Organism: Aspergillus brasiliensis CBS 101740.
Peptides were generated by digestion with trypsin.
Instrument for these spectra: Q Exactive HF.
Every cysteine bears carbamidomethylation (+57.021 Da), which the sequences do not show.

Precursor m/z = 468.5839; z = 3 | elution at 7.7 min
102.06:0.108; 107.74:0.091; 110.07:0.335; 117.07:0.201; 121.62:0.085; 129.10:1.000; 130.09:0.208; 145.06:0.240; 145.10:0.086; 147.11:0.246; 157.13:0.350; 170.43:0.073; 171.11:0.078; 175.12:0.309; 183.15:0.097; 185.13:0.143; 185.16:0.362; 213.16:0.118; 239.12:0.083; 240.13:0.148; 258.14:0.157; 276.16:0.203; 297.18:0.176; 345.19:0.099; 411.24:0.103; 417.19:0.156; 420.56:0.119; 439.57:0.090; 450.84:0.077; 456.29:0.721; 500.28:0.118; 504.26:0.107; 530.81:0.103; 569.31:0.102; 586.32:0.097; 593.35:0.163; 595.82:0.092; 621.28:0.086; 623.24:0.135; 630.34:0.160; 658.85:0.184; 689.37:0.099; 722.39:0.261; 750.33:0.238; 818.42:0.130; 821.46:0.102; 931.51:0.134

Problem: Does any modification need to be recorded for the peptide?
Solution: No.

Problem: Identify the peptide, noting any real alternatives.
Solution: SGAEKLEGKVEEK [99%]

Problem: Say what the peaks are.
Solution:
129.10	y1-H2O
147.11	y1
145.06	b2
130.09	y1-NH3
276.16	y2
117.07	a2
658.85	y12²⁺
630.34	y11²⁺
258.14	y2-H2O
931.51	y8
818.42	y7
420.56	y11³⁺
500.28	b10²⁺
102.06	Imm-E
504.26	y4
345.19	y6²⁺
689.37	y6
586.32	b6
439.57	y12³⁺